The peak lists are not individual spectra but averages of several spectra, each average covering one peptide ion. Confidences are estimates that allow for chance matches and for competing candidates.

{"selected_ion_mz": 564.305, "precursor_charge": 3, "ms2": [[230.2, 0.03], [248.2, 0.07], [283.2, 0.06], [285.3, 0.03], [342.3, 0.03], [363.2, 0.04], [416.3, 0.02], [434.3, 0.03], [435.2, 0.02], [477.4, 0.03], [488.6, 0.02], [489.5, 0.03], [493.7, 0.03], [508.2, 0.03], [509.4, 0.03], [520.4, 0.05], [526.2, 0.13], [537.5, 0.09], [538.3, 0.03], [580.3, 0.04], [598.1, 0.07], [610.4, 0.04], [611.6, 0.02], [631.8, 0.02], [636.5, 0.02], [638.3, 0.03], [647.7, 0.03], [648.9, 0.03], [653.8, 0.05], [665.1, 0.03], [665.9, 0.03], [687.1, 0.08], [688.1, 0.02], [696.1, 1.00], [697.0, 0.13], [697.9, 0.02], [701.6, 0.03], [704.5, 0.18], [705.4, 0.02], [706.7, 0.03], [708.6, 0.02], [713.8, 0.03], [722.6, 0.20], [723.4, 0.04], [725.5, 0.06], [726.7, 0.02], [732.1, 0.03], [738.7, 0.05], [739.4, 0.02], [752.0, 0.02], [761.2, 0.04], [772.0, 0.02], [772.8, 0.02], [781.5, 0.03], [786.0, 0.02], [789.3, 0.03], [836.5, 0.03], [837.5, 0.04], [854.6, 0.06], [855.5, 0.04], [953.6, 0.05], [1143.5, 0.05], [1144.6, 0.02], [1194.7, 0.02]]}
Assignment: DGKPVLQVEYKGETK
Estimated probability: 0.99
Runners-up: none
Mods: none; Monoisotopic mass: 1689.8938 Da; Share of listed intensity explained: 53%; Backbone bonds with an ion: 9 of 14; Taxon: Schizosaccharomyces pombe; Residues whose order the peaks leave open: G2-K3, P4-V5, Y10-K11, G12-E13, T14-K15
Ion assignments: 230.2 -> y2-H2O+ | 248.2 -> y2+ | 283.2 -> b3-H2O+ | 434.3 -> y4+ | 477.4 -> y8++ | 526.2 -> y14+++ | 598.1 -> y10++ | 610.4 -> b6+ | 611.6 -> b6+ isotope | 696.1 -> y12++ | 722.6 -> b13++ | 725.5 -> y6+ | 738.7 -> b7+ | 854.6 -> y7+ | 855.5 -> y7+ isotope | 953.6 -> y8+ | 1194.7 -> y10+

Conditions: The sample analysed here came from Schizosaccharomyces pombe. Fragmentation used: CID. Fragments were measured at unit resolution, so match them within 0.5 m/z.